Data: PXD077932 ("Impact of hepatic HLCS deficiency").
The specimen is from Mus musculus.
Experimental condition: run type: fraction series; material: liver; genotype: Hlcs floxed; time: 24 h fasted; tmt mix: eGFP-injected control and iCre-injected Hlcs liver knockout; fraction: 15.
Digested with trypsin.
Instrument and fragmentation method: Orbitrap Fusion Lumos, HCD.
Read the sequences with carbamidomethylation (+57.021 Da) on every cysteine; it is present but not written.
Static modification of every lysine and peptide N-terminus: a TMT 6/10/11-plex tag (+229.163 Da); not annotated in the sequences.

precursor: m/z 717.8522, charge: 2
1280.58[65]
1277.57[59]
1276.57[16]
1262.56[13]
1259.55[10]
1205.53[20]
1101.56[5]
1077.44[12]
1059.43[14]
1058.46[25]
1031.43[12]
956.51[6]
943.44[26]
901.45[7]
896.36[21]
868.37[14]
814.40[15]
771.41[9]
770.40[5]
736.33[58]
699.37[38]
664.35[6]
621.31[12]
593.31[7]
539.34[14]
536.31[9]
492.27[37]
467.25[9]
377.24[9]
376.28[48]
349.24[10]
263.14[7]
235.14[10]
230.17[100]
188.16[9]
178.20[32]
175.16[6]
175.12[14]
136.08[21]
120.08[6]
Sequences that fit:
* FDEDCYK: very high
Modifications: only the fixed ones
Chemical formula: C58[13C]8H97N11[15N]2O20S
Calculated monoisotopic mass: 1433.6903 Da
Precursor mass error: -0.3 ppm
Intensity explained: 60%
Backbone bonds with an ion: 6 of 6
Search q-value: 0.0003
Measured neutral mass: 1433.690 Da
Residues whose order the peaks leave open: none
Marked peaks: 376.28 y1 +K, 539.34 y2 +Y, 699.37 y3 +C, 814.40 y4 +D, 943.44 y5 +E, 1058.46 y6 +D, 377.24 b1 +F, 492.27 b2 +D, 621.31 b3 +E, 736.33 b4 +D, 896.36 b5 +C, 1059.43 b6 +Y, 349.24 a1, 593.31 a3, 868.37 a5, 1031.43 a6, 120.08 F immonium, 136.08 Y immonium, 230.17 intact tag